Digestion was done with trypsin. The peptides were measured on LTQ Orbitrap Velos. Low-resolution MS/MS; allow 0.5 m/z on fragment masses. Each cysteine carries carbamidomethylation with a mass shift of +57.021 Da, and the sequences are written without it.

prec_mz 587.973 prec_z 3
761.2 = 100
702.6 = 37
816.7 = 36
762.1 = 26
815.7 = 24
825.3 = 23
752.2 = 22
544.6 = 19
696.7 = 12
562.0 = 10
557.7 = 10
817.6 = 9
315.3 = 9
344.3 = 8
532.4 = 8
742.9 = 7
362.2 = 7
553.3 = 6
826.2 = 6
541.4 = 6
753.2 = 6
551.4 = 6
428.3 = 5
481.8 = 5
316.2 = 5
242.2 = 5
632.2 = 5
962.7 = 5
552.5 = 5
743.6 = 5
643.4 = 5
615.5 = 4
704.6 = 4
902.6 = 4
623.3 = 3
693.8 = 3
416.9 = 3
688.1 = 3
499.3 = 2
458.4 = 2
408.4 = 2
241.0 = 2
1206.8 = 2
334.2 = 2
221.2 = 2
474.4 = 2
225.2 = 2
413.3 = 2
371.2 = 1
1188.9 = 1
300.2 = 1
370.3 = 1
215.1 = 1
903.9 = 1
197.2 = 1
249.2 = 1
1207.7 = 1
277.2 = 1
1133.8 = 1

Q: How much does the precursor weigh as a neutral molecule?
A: M = (m/z − 1.00728) × 3 = 1760.897 Da.

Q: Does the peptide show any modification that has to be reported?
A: None.

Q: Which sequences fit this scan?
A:
#1 IQEEEWDKYIIPAK, 99%

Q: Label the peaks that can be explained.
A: 242.2: b2 | 315.3: y3 | 416.9: y7^2+ | 428.3: y4 | 541.4: y5 | 544.6: y13-18^3+ | 632.2: y10^2+ | 696.7: y11^2+ | 704.6: y6 | 752.2: y12-18^2+ | 761.2: y12^2+ | 825.3: y13^2+

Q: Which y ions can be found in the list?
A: y3, y4, y5, y6, y7, y10, y11, y12 and y13.

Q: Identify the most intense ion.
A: m/z 761.2 is y12^2+: the last 12 residues (EEEWDKYIIPAK), charge 2+.